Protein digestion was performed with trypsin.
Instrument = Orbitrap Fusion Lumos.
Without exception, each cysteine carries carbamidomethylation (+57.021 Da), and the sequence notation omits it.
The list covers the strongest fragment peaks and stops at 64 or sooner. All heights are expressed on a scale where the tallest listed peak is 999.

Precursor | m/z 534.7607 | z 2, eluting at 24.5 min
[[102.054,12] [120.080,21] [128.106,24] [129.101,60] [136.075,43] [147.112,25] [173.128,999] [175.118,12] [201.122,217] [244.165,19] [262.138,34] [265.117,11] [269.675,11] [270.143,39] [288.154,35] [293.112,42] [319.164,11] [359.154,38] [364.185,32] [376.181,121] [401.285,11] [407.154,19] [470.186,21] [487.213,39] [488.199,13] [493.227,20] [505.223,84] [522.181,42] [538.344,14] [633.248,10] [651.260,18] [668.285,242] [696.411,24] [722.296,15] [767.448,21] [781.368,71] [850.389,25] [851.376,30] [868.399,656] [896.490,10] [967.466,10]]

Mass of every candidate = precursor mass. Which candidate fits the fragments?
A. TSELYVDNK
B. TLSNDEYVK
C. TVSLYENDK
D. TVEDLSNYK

(C)
Matching the b and y ions to the spectrum gives 3 for A, 2 for B, 10 for C and 4 for D.

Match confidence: 0.99
Annotated peaks: 147.112 = y1, 262.138 = y2, 376.181 = y3, 505.223 = y4, 668.285 = y5, 781.368 = y6, 868.399 = y7, 967.466 = y8, 201.122 = b2, 288.154 = b3, 129.101 = y1-H2O, 359.154 = y3-NH3, 487.213 = y4-H2O, 488.199 = y4-NH3, 651.260 = y5-NH3, 850.389 = y7-H2O, 851.376 = y7-NH3, 270.143 = b3-H2O, 173.128 = a2, 265.117 = internal YE-CO, 293.112 = internal YE, 364.185 = internal SLY, 407.154 = internal YEN, 493.227 = internal SLYE, 522.181 = internal YEND, 102.054 = imm. E, 136.075 = imm. Y